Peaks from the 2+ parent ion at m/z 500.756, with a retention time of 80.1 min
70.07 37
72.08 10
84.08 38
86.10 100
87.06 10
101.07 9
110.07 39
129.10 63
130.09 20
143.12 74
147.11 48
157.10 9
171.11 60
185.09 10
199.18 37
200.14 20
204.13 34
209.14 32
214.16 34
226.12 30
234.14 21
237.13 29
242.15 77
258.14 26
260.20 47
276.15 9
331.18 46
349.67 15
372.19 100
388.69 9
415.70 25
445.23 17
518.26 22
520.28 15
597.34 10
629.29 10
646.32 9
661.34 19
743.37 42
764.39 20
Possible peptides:
  GLSPQE(+57.02)ANK, probability 0.70
  something else, probability 0.30
Observed mass: 999.497 Da
Fragment ions: imm(P) at 70.07; imm(K-NH3) at 84.08; imm(L/I) at 86.10; imm(N) at 87.06; imm(Q) at 101.07; y1-H2O at 129.10; y1-NH3 at 130.09; a2 at 143.12; y1 at 147.11; int SP-CO at 157.10; b2 at 171.11; int SP at 185.09; int PQ at 226.12; b3 at 258.14; y6++ at 372.19; y7++ at 415.70; y4 at 518.26; y5-NH3 at 629.29; y5 at 646.32; y6 at 743.37

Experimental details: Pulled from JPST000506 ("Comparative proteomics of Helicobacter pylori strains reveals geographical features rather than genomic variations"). Experimental condition: organism: Helicobacter pylori. The proteins had been digested by trypsin.